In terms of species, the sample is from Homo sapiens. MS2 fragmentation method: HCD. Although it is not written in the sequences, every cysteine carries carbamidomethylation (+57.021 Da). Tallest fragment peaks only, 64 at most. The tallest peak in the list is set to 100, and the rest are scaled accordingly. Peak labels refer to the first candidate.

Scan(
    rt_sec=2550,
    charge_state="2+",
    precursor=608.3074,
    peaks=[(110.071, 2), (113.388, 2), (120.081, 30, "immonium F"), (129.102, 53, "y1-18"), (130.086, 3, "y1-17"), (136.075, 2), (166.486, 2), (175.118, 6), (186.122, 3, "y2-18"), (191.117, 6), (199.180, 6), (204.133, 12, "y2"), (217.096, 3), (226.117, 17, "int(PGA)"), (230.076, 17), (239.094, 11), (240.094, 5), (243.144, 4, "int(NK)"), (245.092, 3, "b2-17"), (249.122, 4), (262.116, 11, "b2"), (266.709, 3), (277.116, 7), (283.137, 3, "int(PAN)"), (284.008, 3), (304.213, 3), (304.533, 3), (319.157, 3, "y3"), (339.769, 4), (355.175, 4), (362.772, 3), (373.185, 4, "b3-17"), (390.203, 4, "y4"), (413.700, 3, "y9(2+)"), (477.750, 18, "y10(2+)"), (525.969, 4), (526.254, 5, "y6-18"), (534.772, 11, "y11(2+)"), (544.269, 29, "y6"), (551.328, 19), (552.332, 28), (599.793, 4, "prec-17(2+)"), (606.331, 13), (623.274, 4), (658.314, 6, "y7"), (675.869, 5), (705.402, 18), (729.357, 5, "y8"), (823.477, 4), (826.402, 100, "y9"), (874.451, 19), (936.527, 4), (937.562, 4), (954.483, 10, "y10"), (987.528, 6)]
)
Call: FNKPANPGADGK
Probability: 99%
PTMs: none
Monoisotopic mass: 1214.6044 Da
Mass error: -3.4 ppm
Intensity explained: 61%
Cleavages seen: 9 of 11
Taxon: Homo sapiens
Measured neutral mass: 1214.600 Da
Order taken from the database: P7-G8, G11-K12